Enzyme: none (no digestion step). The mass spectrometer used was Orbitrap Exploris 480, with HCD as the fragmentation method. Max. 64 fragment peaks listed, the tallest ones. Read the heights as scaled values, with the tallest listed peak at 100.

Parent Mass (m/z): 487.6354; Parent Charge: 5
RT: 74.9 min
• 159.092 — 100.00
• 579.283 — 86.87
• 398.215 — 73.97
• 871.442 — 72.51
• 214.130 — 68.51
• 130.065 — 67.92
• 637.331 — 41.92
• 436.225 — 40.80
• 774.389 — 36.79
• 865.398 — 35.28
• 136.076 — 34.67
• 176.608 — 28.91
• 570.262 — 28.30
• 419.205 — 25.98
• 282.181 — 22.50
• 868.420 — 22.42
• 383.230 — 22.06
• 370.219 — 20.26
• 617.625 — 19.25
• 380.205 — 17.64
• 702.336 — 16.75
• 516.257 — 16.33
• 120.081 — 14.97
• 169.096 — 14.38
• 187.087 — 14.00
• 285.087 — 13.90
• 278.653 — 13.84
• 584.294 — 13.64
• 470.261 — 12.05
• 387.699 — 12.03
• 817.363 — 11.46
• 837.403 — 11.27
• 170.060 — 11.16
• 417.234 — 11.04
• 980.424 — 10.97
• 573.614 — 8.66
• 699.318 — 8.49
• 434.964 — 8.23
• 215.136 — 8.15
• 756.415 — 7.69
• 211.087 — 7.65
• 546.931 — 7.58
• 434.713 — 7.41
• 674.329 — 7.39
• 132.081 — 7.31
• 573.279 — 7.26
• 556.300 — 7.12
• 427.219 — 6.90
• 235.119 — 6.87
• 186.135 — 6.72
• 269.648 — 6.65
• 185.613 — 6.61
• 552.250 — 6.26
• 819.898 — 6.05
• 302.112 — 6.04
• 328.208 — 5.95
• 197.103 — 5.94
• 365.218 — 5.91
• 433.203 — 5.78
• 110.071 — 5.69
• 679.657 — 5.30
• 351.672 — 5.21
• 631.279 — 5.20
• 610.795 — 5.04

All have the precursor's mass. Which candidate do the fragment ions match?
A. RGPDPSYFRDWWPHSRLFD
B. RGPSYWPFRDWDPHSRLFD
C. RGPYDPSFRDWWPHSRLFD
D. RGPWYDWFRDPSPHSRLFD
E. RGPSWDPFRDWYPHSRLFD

RGPSWDPFRDWYPHSRLFD, listed as E.

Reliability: near certain, 99%
Fragment matches:
110.071 imm(H)
120.081 imm(F)
136.076 imm(Y)
159.092 imm(W)
186.135 a(2)
197.103 b(2)-NH3
214.130 b(2)
235.119 PH internal
302.112 WD internal
370.219 a(4)
380.205 b(4)-H2O
387.699 y(6)(2+)
398.215 b(4)
419.205 FRD internal
427.219 y(7)-H2O(2+)
436.225 y(7)(2+)
516.257 DPFR internal
546.931 y(12)(3+)
556.300 a(5)
579.283 y(13)(3+)
584.294 b(5)
610.795 y(9)(2+)
617.625 y(14)(3+)
637.331 y(5)
679.657 y(15)(3+)
699.318 b(6)
702.336 PFRDW internal
774.389 y(6)
819.898 y(12)(2+)
865.398 PFRDWY internal
868.420 y(13)(2+)
871.442 y(7)